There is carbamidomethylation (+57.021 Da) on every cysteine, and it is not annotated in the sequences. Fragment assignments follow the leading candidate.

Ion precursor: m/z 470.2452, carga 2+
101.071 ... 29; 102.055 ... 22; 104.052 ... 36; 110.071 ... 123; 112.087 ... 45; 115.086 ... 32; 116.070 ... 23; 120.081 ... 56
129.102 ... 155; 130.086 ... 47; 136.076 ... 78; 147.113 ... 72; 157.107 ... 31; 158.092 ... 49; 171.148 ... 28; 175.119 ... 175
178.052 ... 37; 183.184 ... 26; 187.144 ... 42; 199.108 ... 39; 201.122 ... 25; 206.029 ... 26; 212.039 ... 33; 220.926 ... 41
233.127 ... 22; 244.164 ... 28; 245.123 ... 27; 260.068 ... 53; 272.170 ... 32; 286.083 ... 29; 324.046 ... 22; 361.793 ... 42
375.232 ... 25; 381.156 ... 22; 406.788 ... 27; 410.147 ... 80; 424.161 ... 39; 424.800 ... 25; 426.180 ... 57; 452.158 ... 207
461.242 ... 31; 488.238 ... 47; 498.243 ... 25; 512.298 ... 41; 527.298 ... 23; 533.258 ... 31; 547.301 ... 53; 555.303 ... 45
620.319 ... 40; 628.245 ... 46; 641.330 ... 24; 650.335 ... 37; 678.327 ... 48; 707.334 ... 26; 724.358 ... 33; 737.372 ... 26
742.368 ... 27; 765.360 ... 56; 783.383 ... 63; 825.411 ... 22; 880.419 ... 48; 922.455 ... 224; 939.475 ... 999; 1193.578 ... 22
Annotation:
175.119	y1+
620.319	y5+
783.383	y6+
547.301	b4+
678.327	b5+
765.360	b6+
157.107	y1-H2O+
158.092	y1-NH3+
245.123	y2-NH3+
737.372	a6+
461.242	precursor-H2O++
104.052	M immonium
112.087	R-NH3 immonium
136.076	Y immonium
First choice: RYLNMSR, probability 0.99
Precursor mass error: +0.2 ppm | Bonds covered: 5 of 6 | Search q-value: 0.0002

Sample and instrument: The proteins had been digested by trypsin. Note that fragments of known charge are reported as if singly charged.